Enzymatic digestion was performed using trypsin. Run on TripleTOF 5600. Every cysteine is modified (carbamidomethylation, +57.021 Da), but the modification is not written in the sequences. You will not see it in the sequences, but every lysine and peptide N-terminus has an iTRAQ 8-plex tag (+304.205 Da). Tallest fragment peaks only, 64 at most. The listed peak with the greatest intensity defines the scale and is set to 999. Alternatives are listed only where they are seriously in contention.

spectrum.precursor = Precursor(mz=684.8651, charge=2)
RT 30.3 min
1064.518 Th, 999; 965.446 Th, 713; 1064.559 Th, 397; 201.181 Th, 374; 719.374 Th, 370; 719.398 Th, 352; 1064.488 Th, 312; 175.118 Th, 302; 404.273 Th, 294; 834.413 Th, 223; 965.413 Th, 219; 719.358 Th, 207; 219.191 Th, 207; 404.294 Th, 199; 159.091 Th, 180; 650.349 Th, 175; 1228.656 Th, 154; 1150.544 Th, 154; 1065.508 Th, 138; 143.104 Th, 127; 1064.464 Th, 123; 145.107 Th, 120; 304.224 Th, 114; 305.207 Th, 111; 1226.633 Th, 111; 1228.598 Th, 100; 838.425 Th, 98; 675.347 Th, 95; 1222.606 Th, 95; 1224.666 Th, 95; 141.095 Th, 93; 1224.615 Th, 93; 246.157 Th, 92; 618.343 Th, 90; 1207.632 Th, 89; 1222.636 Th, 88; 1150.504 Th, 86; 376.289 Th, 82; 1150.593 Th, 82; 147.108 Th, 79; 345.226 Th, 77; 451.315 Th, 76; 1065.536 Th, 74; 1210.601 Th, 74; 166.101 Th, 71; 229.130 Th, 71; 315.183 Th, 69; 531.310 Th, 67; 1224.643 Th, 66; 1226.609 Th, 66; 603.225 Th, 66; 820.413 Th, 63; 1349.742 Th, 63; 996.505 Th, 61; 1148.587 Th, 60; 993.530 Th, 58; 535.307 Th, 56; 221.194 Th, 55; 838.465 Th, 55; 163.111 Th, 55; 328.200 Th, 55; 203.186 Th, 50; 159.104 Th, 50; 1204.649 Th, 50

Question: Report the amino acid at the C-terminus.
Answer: Arginine (R).

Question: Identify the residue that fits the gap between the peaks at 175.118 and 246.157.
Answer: The observed gap, 71.039, agrees with the residue mass of alanine (A), 71.037.

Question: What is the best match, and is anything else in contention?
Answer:
* VMDTSWVAR	confident, 99%

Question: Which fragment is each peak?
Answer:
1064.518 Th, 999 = unassigned; 965.446 Th, 713 = y8; 1064.559 Th, 397 = unassigned; 201.181 Th, 374 = unassigned; 719.374 Th, 370 = y6; 719.398 Th, 352 = unassigned; 1064.488 Th, 312 = unassigned; 175.118 Th, 302 = y1; 404.273 Th, 294 = b1; 834.413 Th, 223 = y7; 965.413 Th, 219 = unassigned; 719.358 Th, 207 = unassigned; 219.191 Th, 207 = unassigned; 404.294 Th, 199 = unassigned; 159.091 Th, 180 = imm(W); 650.349 Th, 175 = b3; 1228.656 Th, 154 = unassigned; 1150.544 Th, 154 = unassigned; 1065.508 Th, 138 = unassigned; 143.104 Th, 127 = unassigned; 1064.464 Th, 123 = unassigned; 145.107 Th, 120 = unassigned; 304.224 Th, 114 = unassigned; 305.207 Th, 111 = unassigned; 1226.633 Th, 111 = unassigned; 1228.598 Th, 100 = unassigned; 838.425 Th, 98 = b5; 675.347 Th, 95 = unassigned; 1222.606 Th, 95 = unassigned; 1224.666 Th, 95 = unassigned; 141.095 Th, 93 = unassigned; 1224.615 Th, 93 = unassigned; 246.157 Th, 92 = y2; 618.343 Th, 90 = y5; 1207.632 Th, 89 = unassigned; 1222.636 Th, 88 = unassigned; 1150.504 Th, 86 = unassigned; 376.289 Th, 82 = a1; 1150.593 Th, 82 = unassigned; 147.108 Th, 79 = unassigned; 345.226 Th, 77 = y3; 451.315 Th, 76 = unassigned; 1065.536 Th, 74 = unassigned; 1210.601 Th, 74 = unassigned; 166.101 Th, 71 = unassigned; 229.130 Th, 71 = y2-NH3; 315.183 Th, 69 = unassigned; 531.310 Th, 67 = y4; 1224.643 Th, 66 = unassigned; 1226.609 Th, 66 = unassigned; 603.225 Th, 66 = unassigned; 820.413 Th, 63 = b5-H2O; 1349.742 Th, 63 = unassigned; 996.505 Th, 61 = unassigned; 1148.587 Th, 60 = unassigned; 993.530 Th, 58 = unassigned; 535.307 Th, 56 = unassigned; 221.194 Th, 55 = unassigned; 838.465 Th, 55 = unassigned; 163.111 Th, 55 = unassigned; 328.200 Th, 55 = y3-NH3; 203.186 Th, 50 = unassigned; 159.104 Th, 50 = unassigned; 1204.649 Th, 50 = unassigned